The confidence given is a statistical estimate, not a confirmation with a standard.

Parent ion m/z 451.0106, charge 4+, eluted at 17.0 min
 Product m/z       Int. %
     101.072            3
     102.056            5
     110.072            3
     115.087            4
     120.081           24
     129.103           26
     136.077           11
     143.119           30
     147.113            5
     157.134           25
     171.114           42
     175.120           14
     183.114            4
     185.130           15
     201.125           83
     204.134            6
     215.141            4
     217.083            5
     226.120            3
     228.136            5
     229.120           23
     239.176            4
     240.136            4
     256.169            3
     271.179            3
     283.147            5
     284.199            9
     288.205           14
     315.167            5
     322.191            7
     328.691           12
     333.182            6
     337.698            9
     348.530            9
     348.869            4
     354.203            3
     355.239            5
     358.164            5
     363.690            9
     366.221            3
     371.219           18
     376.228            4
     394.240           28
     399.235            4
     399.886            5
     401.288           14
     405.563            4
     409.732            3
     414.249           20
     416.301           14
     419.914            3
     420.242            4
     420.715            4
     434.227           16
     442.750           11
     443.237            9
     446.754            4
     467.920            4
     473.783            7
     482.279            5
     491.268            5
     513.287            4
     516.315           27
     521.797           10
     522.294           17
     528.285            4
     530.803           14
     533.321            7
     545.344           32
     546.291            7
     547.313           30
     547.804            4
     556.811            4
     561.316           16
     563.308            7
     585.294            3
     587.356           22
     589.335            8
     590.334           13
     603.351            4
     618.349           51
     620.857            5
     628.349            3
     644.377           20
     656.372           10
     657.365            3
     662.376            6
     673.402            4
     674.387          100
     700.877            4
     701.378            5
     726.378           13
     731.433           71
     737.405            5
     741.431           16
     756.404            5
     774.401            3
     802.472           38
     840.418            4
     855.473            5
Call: RVSAFKEKNPGADIIR (confidence 0.99)
Elemental formula: C79H133N25O23 | Precursor error: +7.0 ppm | Cleavages seen: 12 of 15 | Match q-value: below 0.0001 | Protein: LL-diaminopimelate aminotransferase (dapL, A0A8S0WVK0) | Measured neutral mass: 1800.013 Da | Order not fixed by the main ion series: R1-A4
Assigned peaks: y1 +R = 175.120, y2 +I = 288.205, y3 +I = 401.288, y4 +D = 516.315, y5 +A = 587.356, y6 +G = 644.377, y7 +P = 741.431, y7(2+) = 371.219, y8 +N = 855.473, y10(2+) +EK = 556.811, y11(2+) +K = 620.857, b4 = 414.249, b5 +F = 561.316, b7(2+) +KE = 409.732, b8(2+) +K = 473.783, b9(2+) +N = 530.803, b9(3+) = 354.203, b11(3+) +PG = 405.563, b13(2+) +AD = 700.877, y2-NH3 = 271.179, y10-H2O(2+) = 547.804, b9-H2O(2+) = 521.797, b9-NH3(2+) = 522.294, a5 = 533.321, precursor-NH3(4+) = 446.754, PGA internal = 226.120, imm E = 102.056, imm F = 120.081, b13(2+) isotope = 701.378
Probable second peptide in the scan: VALALTEGK (2+), giving y1 = 147.113, b2 = 171.114, y2 = 204.134, b3 = 284.199, y3 = 333.182, b4 = 355.239, y4 = 434.227, y5 = 547.313, y6 = 618.349, y7 = 731.433, y8 = 802.472

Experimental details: Sample: Acididesulfobacillus acetoxydans. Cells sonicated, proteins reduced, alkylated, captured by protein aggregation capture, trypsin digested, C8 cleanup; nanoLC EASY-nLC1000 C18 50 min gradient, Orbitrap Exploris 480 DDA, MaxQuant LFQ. Sample details: strain: DSM 29876; material: cells; medium: anoxic basal medium with glycerol and yeast extract; time: mid-exponential phase; treatment: sulfate as electron acceptor (20 mM sulfate). The digestion used trypsin. Data were collected with HCD fragmentation on Orbitrap Exploris 480.